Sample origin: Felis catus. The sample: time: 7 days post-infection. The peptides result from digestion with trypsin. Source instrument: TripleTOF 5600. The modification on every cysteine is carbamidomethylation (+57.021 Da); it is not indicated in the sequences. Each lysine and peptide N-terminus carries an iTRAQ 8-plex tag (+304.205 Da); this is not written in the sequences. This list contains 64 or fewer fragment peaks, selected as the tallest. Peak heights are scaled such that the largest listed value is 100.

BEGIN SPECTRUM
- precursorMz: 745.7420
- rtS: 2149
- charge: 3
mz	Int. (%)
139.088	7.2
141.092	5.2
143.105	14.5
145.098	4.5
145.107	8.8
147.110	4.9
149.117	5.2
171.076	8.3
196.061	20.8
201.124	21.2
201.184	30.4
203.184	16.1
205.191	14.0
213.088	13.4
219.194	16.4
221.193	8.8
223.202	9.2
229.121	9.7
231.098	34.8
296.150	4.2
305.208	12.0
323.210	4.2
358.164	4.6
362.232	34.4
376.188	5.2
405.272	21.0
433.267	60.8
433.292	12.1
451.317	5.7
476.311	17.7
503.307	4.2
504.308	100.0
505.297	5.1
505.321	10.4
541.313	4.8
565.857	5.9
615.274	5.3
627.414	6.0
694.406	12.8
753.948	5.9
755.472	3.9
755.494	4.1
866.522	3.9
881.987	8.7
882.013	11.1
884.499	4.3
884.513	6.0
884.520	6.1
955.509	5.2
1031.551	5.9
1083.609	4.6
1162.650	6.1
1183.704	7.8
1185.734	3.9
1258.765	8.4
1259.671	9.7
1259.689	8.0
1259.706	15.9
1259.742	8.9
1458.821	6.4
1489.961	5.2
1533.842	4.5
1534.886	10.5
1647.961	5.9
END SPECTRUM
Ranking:
1. GAAPPKQEFLDIEDP (99%)
Modified residues: only the fixed ones
Theoretical neutral mass: 2234.2044 Da
Error: -0.1 ppm
Explained intensity: 47%
Source protein: Metalloproteinase inhibitor 2 (TIMP2, A0ABI7XM89)
Organism: Felis catus
Precursor neutral mass: 2234.204 Da
Order not shown by the fragments: P4-K6, I12-E13, D14-P15
Annotated peaks: {"213.09": "y2-H2O", "231.10": "y2", "362.23": "b1", "376.19": "int FLD", "405.27": "a2", "433.27": "b2", "476.31": "a3", "504.31": "b3", "565.86": "b6++", "627.41": "int PPK", "694.41": "b8++", "755.47": "int PPKQ", "882.01": "b11++", "884.51": "int PPKQE", "1258.77": "b7", "1534.89": "b9", "1647.96": "b10"}